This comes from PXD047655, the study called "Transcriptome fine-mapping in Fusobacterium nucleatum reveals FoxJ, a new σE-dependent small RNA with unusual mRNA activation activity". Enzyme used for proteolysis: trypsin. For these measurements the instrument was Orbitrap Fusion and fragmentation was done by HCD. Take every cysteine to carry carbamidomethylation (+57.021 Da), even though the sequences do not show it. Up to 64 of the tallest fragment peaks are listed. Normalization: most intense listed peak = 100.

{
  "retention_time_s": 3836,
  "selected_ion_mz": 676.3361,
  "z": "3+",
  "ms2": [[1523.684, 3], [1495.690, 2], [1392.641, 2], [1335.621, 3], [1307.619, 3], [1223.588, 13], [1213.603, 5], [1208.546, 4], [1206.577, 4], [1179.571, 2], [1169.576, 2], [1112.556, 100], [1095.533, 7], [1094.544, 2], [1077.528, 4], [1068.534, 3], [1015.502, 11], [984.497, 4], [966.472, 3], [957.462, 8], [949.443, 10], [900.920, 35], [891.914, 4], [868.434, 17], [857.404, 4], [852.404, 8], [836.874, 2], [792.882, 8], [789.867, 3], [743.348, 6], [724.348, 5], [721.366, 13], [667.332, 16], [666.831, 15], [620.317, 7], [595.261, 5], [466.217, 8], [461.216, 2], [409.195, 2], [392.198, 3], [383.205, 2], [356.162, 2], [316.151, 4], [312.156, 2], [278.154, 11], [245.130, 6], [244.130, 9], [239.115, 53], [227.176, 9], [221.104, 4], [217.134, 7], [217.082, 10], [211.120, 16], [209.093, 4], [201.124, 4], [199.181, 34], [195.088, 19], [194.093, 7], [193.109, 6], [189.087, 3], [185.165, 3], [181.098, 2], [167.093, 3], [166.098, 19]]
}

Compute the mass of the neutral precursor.
Take the m/z, subtract 1.00728, multiply what remains by 3, and you get 2025.986 Da.

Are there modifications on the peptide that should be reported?
No modifications to list.

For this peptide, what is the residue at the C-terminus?
K, lysine.

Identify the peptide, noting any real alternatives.
LLSEVTFRNDKEEGMMK
Estimated confidence: almost certain

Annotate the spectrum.
m/z 199.181: a(2)
m/z 227.176: b(2)
m/z 278.154: y(2)
m/z 316.151: int. SEV
m/z 409.195: y(3)
m/z 466.217: y(4)
m/z 595.261: y(5)
m/z 743.348: y(12)++
m/z 792.882: y(13)++
m/z 852.404: y(7)
m/z 857.404: y(14)++
m/z 891.914: y(15)-H2O++
m/z 900.920: y(15)++
m/z 957.462: y(16)++